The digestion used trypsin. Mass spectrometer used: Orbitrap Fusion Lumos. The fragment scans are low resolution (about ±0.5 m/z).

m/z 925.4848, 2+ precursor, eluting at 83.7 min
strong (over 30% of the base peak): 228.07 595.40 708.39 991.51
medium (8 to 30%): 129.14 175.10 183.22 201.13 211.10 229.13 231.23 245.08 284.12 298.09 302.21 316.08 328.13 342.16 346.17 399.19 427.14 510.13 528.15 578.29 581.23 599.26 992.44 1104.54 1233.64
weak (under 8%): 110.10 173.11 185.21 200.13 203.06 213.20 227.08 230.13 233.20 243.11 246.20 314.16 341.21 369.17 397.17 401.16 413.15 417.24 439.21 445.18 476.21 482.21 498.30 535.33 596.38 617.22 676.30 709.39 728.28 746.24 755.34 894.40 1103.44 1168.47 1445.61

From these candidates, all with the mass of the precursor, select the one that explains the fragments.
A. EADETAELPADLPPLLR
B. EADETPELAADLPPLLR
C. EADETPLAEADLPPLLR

Choice A (EADETAELPADLPPLLR).

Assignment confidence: 99%
What each peak is: a2 = 173.11, y1 = 175.10, b2 = 201.13, b3-H2O = 298.09, b3 = 316.08, y3 = 401.16, a4 = 417.24, b4-H2O = 427.14, b4 = 445.18, y4 = 498.30, b5-H2O = 528.15, y5-NH3 = 578.29, y5 = 595.40, y5 isotope = 596.38, b6-H2O = 599.26, b6 = 617.22, y6 = 708.39, y6 isotope = 709.39, b7-H2O = 728.28, b7 = 746.24, y8 = 894.40, y9 = 991.51, y9 isotope = 992.44, y10 = 1104.54, y11 = 1233.64